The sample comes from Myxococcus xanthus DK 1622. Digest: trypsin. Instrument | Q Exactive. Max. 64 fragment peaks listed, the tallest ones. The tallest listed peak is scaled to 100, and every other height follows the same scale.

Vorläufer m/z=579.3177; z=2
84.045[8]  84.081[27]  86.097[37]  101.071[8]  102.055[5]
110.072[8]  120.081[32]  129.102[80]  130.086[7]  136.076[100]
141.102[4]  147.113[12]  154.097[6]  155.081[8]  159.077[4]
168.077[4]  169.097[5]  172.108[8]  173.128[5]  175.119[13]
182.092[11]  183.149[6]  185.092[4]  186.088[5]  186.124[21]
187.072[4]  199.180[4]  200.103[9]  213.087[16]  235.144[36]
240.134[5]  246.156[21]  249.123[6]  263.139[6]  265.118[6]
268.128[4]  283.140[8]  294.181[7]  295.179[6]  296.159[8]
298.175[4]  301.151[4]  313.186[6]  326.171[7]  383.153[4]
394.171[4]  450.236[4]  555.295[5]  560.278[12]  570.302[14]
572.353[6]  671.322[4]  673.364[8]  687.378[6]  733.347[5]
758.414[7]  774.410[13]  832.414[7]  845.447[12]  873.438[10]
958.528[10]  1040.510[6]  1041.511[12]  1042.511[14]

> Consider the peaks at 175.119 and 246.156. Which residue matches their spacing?
The step is 71.037; alanine (A) has residue mass 71.037 and matches it.

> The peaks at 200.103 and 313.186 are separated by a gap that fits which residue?
The gap amounts to 113.083; the matching residue is leucine or isoleucine (L/I) at residue mass 113.084.

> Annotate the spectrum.
84.045 imm(Q-NH3); 86.097 imm(L/I); 101.071 a1; 172.108 a2; 175.119 y1; 182.092 b2-H2O; 200.103 b2; 246.156 y2; 295.179 b3-H2O; 296.159 b3-NH3; 313.186 b3; 560.278 y5; 673.364 y6; 774.410 y7; 845.447 y8; 958.528 y9

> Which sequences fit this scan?
QALATLAQDAR 99%

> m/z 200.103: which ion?
m/z 200.103 = b2; the first 2 residues (QA), charge 1+.